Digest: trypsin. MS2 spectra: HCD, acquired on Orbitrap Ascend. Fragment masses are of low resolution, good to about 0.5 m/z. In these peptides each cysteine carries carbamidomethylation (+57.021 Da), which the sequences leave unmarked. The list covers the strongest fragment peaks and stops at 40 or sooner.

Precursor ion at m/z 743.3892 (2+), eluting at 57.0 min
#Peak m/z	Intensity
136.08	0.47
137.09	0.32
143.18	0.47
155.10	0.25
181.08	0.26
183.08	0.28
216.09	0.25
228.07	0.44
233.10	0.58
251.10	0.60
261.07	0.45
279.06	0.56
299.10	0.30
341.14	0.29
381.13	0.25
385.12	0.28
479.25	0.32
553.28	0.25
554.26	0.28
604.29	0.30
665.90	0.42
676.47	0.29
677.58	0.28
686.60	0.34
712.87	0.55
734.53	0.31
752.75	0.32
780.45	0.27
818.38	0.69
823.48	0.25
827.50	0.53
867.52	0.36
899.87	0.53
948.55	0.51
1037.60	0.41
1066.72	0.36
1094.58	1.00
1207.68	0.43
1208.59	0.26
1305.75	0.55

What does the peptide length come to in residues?
Its length is 13 residues.

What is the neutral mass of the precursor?
By the relation M = (m/z − 1.00728) × 2, M is 1484.764 Da.

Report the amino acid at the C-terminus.
K = lysine.

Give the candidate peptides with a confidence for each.
MFIGGLSWDTSK(+8.01)K(+8.01)
P(correct): 0.99

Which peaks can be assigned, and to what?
[(155.10, "y1"), (251.10, "a2"), (261.07, "b2-H2O"), (279.06, "b2"), (479.25, "y4"), (604.29, "y11^2+"), (734.53, "precursor-H2O^2+"), (780.45, "y6"), (867.52, "y7"), (1037.60, "y9"), (1094.58, "y10"), (1207.68, "y11"), (1208.59, "y11 M+1")]

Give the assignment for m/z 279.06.
Assignment for m/z 279.06: b2, i.e. the first 2 residues (MF), charge 1+.

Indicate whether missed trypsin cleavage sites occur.
The peptide contains none.

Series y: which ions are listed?
y1, y4, y6, y7, y9, y10 and y11.

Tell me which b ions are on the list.
b2.